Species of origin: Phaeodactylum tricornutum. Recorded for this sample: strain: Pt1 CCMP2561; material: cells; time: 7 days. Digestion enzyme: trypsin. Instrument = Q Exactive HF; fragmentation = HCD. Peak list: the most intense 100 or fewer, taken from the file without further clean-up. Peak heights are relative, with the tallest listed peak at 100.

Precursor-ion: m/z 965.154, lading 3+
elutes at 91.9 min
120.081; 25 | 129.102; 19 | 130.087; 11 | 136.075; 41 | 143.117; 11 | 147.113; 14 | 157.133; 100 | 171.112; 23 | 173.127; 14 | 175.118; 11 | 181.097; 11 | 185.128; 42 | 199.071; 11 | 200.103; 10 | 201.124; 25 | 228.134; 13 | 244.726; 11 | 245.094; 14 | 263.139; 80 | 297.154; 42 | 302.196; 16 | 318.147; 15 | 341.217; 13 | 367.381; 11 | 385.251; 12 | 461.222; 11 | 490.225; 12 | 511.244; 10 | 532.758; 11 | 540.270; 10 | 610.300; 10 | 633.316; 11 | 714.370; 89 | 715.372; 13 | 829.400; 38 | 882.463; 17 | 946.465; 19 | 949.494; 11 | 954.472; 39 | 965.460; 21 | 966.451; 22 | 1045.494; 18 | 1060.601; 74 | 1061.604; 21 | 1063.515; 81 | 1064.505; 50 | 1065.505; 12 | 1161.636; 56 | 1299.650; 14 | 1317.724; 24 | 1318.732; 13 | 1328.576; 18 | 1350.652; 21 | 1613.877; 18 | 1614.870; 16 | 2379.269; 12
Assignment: AIEGAGFDIISIQDITSVPHN[Deamidated]GC[Carbamidomethyl]RPPK
Reliability: 0.90
Chemical formula: C126H201N35O41S
Matched intensity: 36%
Protein match: Small ribosomal subunit protein uS11c (rps11, A0T0J9)
What each peak is:
120.081  immonium F
129.102  y1-H2O
130.087  y1-NH3
147.113  y1
157.133  a2
171.112  y3(2+)
185.128  b2
341.217  y3
511.244  internal C[Carbamidomethyl]RPP
714.370  y6
715.372  y6 13C
829.400  y7
1063.515  y9
1350.652  y12